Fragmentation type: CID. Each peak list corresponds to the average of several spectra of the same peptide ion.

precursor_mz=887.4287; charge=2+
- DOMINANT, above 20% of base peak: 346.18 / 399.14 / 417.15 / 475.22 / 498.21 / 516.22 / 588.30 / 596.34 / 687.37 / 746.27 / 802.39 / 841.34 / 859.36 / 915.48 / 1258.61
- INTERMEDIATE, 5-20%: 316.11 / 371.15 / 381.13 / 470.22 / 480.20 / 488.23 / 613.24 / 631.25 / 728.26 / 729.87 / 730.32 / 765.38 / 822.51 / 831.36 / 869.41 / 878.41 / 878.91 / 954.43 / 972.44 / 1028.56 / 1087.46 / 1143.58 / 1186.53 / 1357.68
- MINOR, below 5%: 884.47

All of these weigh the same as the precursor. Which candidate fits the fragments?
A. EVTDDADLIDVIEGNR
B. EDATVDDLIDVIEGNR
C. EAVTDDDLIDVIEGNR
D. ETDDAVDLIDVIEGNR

(B)

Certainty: 0.99
Matched peaks: 316.11 is b3; 346.18 is y3; 399.14 is b4-H2O; 417.15 is b4; 475.22 is y4; 488.23 is a5; 498.21 is b5-H2O; 516.22 is b5; 588.30 is y5; 613.24 is b6-H2O; 631.25 is b6; 687.37 is y6; 728.26 is b7-H2O; 729.87 is y13++; 746.27 is b7; 765.38 is y14++; 802.39 is y7; 831.36 is a8; 841.34 is b8-H2O; 859.36 is b8; 878.41 is prec-H2O++; 878.91 is prec-H2O++ isotope; 915.48 is y8; 954.43 is b9-H2O; 972.44 is b9; 1028.56 is y9; 1087.46 is b10; 1143.58 is y10; 1186.53 is b11; 1258.61 is y11; 1357.68 is y12